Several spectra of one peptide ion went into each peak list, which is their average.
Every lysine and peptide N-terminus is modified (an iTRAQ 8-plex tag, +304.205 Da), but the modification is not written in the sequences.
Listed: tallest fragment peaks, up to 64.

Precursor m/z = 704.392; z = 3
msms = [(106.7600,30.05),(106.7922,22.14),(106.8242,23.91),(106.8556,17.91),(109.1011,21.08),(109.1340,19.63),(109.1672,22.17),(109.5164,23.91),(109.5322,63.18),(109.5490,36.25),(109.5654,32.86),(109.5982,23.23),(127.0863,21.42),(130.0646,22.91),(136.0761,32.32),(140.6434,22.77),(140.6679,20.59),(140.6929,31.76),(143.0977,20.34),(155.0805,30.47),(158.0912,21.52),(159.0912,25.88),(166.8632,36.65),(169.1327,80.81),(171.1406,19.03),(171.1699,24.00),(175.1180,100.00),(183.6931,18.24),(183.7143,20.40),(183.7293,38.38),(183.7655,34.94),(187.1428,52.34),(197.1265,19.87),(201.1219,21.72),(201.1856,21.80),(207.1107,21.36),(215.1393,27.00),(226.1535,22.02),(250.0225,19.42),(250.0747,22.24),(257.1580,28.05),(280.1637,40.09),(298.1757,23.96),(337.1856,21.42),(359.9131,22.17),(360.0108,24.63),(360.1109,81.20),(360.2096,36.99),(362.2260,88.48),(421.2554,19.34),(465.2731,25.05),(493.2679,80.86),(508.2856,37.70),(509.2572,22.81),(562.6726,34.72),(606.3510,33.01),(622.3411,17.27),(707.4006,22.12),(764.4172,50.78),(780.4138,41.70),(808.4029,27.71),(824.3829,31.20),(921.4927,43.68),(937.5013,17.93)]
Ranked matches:
1. GMLTGPVTILNW[Oxidation]SFVR | likely, 75%
2. GM[Oxidation]LTGPVTILNWSFVR | unlikely, 20%
Localization is not certain.
Marked peaks, taking the likeliest candidate: 158.0912 y1-NH3 | 159.0912 imm W | 175.1180 y1 | 257.1580 y2-NH3 | 280.1637 PVT-H2O internal | 298.1757 PVT internal | 362.2260 b1 | 421.2554 y3 | 465.2731 a2 | 493.2679 b2 | 508.2856 y4 | 606.3510 b3 | 707.4006 b4 | 764.4172 b5 | 824.3829 y6 | 937.5013 y7

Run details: Source species: Arabidopsis thaliana. MS/MS fragmentation: HCD.